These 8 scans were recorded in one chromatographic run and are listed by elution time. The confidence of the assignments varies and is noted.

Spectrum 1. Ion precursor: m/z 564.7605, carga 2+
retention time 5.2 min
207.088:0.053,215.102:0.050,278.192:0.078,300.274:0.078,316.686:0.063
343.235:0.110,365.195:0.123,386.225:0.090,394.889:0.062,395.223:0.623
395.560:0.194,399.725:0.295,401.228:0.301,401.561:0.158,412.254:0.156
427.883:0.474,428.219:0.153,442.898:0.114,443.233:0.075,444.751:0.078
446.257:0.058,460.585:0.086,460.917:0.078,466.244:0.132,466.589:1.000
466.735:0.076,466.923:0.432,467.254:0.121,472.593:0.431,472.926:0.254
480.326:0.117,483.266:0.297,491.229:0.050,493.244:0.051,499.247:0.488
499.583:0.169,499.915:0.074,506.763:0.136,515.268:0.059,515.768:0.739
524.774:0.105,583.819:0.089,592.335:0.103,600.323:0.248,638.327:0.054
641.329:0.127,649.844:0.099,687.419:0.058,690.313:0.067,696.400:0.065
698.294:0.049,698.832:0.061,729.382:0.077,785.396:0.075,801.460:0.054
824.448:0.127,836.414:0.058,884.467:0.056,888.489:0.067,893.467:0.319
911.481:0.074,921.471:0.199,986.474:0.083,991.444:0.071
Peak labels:
- 480.33: y4
- 696.40: y6 +TD
- 824.45: y7 +Q
- 991.44: y8 +S(ph)
- 893.47: y8-H3PO4
- 207.09: b2-H3PO4
- 515.77: parent-H3PO4 2+
Top candidate: HS(ph)QTDLVSR(+6) - more likely than not

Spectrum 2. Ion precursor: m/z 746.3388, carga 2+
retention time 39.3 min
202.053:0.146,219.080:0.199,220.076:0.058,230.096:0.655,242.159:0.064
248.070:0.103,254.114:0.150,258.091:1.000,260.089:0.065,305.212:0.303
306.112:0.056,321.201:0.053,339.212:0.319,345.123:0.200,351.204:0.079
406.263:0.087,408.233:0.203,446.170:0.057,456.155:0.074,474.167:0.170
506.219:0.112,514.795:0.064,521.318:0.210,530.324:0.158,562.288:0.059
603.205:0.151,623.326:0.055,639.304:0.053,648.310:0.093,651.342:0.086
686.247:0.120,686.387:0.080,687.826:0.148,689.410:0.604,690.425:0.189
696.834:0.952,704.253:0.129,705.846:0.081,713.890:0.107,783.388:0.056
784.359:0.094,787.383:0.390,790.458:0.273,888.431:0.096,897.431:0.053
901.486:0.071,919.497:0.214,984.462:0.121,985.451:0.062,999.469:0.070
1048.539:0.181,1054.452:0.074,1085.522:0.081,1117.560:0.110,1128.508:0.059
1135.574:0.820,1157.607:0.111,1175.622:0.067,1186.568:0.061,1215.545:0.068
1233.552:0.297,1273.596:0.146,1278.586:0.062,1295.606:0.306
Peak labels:
- 305.21: y3 +PGK(+4)
- 530.32: y5 +PQ
- 784.36: y7 +SS(ph)
- 897.43: y8 +I
- 984.46: y9 +S
- 1085.52: y10 +T
- 1186.57: y11 +T
- 1273.60: y12 +S
- 219.08: b2 +AM(ox)
- 306.11: b3 +S
- 1175.62: y12-H3PO4
Top candidate: AM(ox)STTSISS(ph)PQPGK(+4) - about even / AM(ox)STTSIS(ph)SPQPGK(+4) - less likely
The doubt is over which residue is modified.

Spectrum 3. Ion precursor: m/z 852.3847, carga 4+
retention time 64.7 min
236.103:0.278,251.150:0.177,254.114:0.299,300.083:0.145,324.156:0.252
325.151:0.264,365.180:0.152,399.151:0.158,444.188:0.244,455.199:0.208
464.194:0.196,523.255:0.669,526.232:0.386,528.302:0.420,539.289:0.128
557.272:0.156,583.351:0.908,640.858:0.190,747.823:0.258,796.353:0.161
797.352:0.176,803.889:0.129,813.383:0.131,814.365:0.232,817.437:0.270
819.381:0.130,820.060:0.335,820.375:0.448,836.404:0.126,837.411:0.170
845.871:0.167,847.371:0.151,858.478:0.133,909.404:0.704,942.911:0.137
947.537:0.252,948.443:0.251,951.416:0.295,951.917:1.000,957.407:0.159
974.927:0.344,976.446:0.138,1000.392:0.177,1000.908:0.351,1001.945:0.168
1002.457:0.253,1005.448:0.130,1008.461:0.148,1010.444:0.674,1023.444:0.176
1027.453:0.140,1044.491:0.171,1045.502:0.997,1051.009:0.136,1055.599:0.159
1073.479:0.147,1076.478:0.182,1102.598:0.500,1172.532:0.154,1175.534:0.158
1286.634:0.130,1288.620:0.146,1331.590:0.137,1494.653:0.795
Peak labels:
- 583.35: y5
- 948.44: y8 +PST(ph)
- 1045.50: y9 +P
- 523.26: y9 2+
- 1172.53: y21 2+
- 464.19: b3 +YYH
- 1331.59: b11
- 1494.65: b12 +Y
- 747.82: b12 2+
- 796.35: b13 2+ +P
- 909.40: b15 2+ +PE
- 974.93: b16 2+ +M
- 1010.44: b17 2+ +A
- 820.38: b22 3+
- 947.54: y9-H3PO4
- 324.16: int(PPE)
- 455.20: int(PPEM)
- 526.23: int(PPEMA)
Top candidate: YYHSPTNTVHMYPPEMAPSSAPPST(ph)PPTHK(+4) - more likely than not / YYHSPTNTVHMYPPEMAPSSAPPS(ph)TPPTHK(+4) - less likely
The doubt is over which residue is modified.

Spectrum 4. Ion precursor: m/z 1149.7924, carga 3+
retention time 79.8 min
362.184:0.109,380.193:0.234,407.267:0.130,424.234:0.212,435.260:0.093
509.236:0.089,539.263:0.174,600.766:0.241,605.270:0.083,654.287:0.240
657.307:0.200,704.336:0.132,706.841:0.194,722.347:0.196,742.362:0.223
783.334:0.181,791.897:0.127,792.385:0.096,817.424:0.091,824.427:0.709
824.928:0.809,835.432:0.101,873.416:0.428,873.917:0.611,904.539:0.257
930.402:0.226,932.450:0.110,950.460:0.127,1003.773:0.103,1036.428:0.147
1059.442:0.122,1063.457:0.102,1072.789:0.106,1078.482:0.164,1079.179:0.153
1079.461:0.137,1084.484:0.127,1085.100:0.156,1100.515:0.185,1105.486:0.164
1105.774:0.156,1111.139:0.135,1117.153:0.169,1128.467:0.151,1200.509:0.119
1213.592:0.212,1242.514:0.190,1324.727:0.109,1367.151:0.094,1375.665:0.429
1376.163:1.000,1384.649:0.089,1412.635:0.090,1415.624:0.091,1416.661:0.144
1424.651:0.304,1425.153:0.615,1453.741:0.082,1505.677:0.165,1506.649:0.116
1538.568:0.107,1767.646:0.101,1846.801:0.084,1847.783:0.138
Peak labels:
- 424.23: y4
- 539.26: y5 +D
- 654.29: y6 +D
- 783.33: y7 +E
- 930.40: y8 +F
- 1059.44: y9 +E
- 380.19: b3 +ELH
- 509.24: b4 +E
- 722.35: b6 +NV
- 835.43: b7 +L
- 950.46: b8 +D
- 1453.74: b12
- 791.90: b13 2+ +E
- 1128.47: y10-H3PO4
- 1242.51: y11-H3PO4
- 362.18: b3-H2O
- 605.27: b5-H2O
- 704.34: b6-H2O
- 817.42: b7-H2O
- 932.45: b8-H2O
Top candidate: ELHENVLDK(+4)ELEENDS(ph)ENS(ph)EFEDDGSEK(+4) - almost certain
Modifications: a SILAC label on K9, phosphorylation on S16, phosphorylation on S19 and a SILAC label on K28; Explained intensity: 23%; Bond coverage: 13 of 27

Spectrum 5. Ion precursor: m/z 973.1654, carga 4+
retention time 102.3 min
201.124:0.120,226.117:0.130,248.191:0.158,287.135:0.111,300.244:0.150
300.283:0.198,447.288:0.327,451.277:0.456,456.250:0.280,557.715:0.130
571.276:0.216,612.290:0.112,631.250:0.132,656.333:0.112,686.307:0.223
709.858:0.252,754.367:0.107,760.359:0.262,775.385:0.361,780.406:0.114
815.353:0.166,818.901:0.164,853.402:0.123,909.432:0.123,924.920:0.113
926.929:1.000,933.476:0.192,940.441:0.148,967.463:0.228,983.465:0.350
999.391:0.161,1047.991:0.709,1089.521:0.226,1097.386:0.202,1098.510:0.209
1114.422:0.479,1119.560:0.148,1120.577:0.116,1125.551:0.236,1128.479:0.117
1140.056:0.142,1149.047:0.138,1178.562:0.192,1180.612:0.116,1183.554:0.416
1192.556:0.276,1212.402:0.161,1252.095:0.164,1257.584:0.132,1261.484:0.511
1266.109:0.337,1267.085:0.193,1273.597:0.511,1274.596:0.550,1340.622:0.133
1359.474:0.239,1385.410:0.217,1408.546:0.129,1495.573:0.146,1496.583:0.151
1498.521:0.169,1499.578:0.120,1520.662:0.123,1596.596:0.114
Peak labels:
- 456.25: y4
- 571.28: y5 +D
- 686.31: y6 +D
- 815.35: y7 +E
- 1097.39: y9 +S(ph)D
- 1212.40: y10 +D
- 1359.47: y11 +F
- 709.86: b13 2+
- 775.39: b14 2+ +M
- 818.90: b15 2+ +S
- 926.93: b17 2+ +SE
- 983.47: b18 2+ +L
- 1047.99: b19 2+ +E
- 1098.51: b20 2+ +T
- 1149.05: b21 2+ +T
- 1192.56: b22 2+ +S
- 1266.11: b23 2+ +F
- 999.39: y9-H3PO4
- 1114.42: y10-H3PO4
- 557.72: y10-H3PO4 2+
- 1261.48: y11-H3PO4
- 631.25: y11-H3PO4 2+
- 1408.55: y12-H3PO4
- 1495.57: y13-H3PO4
- 853.40: b16-H2O 2+
- 1089.52: b20-H2O 2+
- 1140.06: b21-H2O 2+
- 1183.55: b22-H2O 2+
- 1257.58: b23-NH3 2+
- 1496.58: y13-H3PO4 isotope
Top candidate: R(+6)R(+6)EPGGYDSSSTLMSSELETTSFFDS(ph)DEDDSTSR(+6) - highly likely
Modifications: a heavy SILAC label on R1, a heavy SILAC label on R2, phosphorylation on S26 and a heavy SILAC label on R34; Explained intensity: 56%; Bond coverage: 16 of 33

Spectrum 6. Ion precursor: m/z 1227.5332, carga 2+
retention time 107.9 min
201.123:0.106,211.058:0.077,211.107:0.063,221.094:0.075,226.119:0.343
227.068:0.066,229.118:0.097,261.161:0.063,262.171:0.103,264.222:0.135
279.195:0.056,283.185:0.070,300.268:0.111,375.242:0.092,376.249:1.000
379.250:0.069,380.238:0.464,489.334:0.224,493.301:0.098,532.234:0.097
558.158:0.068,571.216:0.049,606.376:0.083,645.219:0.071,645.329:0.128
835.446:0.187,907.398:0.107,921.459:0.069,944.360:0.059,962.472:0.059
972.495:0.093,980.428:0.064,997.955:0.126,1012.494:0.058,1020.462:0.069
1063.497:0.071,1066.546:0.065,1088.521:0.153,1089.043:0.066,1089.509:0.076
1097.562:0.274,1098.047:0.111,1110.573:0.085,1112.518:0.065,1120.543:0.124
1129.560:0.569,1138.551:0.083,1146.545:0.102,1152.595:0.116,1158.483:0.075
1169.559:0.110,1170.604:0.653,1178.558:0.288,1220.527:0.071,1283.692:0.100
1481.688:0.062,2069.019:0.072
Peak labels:
- 264.22: y2 +IK(+4)
- 379.25: y3 +D
- 606.38: y5 +IN
- 835.45: y8 +GGD
- 972.50: y9 +H
- 1170.60: y11 +PT
- 1283.69: y12 +I
- 221.09: b2 +GY
- 1152.60: y11-H2O
- 921.46: y17-H3PO4 2+
- 532.23: b5-H3PO4
- 645.33: b6-H3PO4
- 1178.56: parent-H3PO4 2+
Top candidate: GYLT(ph)DLNS(ph)M(ox)IPTHGGDINDIK(+4) - almost certain
Modifications: phosphorylation on T4, phosphorylation on S8, oxidation on M9 and a SILAC label on K21; Explained intensity: 26%; Bond coverage: 8 of 20

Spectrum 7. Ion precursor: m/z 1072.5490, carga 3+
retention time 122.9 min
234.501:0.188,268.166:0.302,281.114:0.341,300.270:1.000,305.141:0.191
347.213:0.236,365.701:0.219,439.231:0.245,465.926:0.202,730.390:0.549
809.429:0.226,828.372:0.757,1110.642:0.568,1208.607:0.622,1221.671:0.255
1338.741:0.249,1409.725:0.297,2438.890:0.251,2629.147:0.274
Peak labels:
- 828.37: y7
- 1208.61: y11
- 439.23: b5
- 809.43: b9
- 1409.73: b15
- 347.21: y3-H3PO4
- 730.39: y7-H3PO4
- 365.70: y7-H3PO4 2+
- 1110.64: y11-H3PO4
- 1338.74: y13-H3PO4
- 268.17: int(PLG)
Top candidate: GPGQVPTATSALSLELQEVEPLGLPQASPS(ph)R(+6) - about even / GPGQVPTATSALSLELQEVEPLGLPQAS(ph)PSR(+6) - less likely
The doubt is over which residue is modified.

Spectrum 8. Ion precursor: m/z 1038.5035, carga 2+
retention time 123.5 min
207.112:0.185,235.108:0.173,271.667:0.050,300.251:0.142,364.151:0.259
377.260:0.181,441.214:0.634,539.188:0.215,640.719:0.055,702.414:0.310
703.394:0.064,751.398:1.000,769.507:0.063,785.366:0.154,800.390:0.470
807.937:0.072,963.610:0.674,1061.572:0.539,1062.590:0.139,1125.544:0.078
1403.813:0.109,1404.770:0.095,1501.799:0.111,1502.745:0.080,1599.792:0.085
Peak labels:
- 377.26: y3 +PVR(+6)
- 1061.57: y9
- 1502.75: y12 +PYT(ph)
- 1599.79: y13 +P
- 800.39: y13 2+
- 235.11: b2 +SF
- 364.15: b3 +E
- 769.51: y7-H3PO4
- 963.61: y9-H3PO4
- 1501.80: y13-H3PO4
- 751.40: y13-H3PO4 2+
- 807.94: y14-H3PO4 2+
- 207.11: a2
- 539.19: int(PPYT(ph))
Top candidate: SFELPPYT(ph)PPPILS(ph)PVR(+6) - highly likely / SFELPPY(ph)TPPPILS(ph)PVR(+6) - less likely
The doubt is over which residue is modified.
Modifications: phosphorylation on T8, phosphorylation on S14 and a heavy SILAC label on R17; Explained intensity: 69%; Bond coverage: 6 of 16

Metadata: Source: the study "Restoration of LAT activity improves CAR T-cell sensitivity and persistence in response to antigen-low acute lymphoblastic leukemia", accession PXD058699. This one is from Homo sapiens. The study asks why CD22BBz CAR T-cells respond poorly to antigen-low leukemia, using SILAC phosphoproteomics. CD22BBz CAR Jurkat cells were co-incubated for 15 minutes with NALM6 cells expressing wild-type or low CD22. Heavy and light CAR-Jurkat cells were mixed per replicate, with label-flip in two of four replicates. Sample details: strain: Jurkat (CD22BBz CAR clone) co-incubated with NALM6; material: cells; time: 15 min co-incubation; extract: phosphopeptides (TiO2 and Fe-NTA enrichment); fraction: high pH fraction 5. Protease used: trypsin. The mass spectrometer used was Q Exactive HF-X, with HCD as the fragmentation method.